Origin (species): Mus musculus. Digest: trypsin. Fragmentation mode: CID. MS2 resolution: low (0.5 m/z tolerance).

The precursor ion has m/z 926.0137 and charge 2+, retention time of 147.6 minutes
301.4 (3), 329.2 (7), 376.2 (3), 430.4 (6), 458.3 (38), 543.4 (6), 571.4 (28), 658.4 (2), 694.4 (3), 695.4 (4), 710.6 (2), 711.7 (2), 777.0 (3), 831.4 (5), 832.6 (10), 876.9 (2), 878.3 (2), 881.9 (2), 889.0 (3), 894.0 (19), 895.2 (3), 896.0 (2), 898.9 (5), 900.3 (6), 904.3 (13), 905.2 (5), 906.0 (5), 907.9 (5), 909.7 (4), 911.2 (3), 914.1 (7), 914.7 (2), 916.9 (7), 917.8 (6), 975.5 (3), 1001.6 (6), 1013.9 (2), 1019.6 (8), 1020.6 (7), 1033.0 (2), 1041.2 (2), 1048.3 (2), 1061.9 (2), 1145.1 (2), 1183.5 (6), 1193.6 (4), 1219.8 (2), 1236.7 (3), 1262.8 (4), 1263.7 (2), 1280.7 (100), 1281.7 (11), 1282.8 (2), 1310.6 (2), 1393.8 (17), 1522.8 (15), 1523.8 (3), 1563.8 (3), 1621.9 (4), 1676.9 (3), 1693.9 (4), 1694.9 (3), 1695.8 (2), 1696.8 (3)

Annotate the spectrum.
{"301.4": "a1", "329.2": "b1", "430.4": "a2", "458.3": "b2", "543.4": "a3", "571.4": "b3", "831.4": "b5", "832.6": "y7", "1001.6": "b7-H2O", "1019.6": "b7", "1183.5": "y10", "1262.8": "y11-H2O", "1280.7": "y11", "1281.7": "y11 isotope", "1393.8": "y12", "1522.8": "y13", "1523.8": "y13 isotope", "1563.8": "b12", "1676.9": "b13"}

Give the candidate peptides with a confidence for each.
(+229.16)-VEIPYSTPNSFVLR (prob. 99%)